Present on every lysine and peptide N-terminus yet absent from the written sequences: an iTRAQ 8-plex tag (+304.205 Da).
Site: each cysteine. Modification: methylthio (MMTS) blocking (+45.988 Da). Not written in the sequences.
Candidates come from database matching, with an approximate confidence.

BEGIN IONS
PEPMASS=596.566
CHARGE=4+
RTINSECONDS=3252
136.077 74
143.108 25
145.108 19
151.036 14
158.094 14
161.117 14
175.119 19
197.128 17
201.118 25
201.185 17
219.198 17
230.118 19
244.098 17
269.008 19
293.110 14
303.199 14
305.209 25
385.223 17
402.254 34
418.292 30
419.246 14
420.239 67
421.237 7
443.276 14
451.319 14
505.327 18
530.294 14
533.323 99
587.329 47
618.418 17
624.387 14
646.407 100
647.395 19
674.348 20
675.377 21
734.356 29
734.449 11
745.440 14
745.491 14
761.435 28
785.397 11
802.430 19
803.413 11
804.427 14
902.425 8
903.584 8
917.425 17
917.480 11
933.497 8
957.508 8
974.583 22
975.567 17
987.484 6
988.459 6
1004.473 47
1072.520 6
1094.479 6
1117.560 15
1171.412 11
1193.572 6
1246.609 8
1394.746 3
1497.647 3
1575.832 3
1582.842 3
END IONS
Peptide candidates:
  DLLVTGAYEISDQSGGAGGLR (very strong, 99%)
PTMs: only the fixed ones | Molecular formula: C95[13C]7H167N28[15N]O36 | Intensity explained: 44% | Taxon: Homo sapiens | Stretches of unproven order: V4-A7, S11-S14, G15-L20
Fragment assignments: 136.077: immonium Y, 158.094: y1-NH3, 175.119: y1, 385.223: y4-NH3, 420.239: b1, 505.327: a2, 533.323: b2, 587.329: y7, 618.418: a3, 646.407: b3, 785.397: y9-NH3, 974.583: b7, 1004.473: y11, 1117.560: y12, 1246.609: y13

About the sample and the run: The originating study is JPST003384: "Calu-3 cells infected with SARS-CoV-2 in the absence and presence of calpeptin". The origin of the sample is Homo sapiens. The sample: strain: Calu-3; material: cells. The digestion used trypsin. Acquisition instrument: TripleTOF 5600.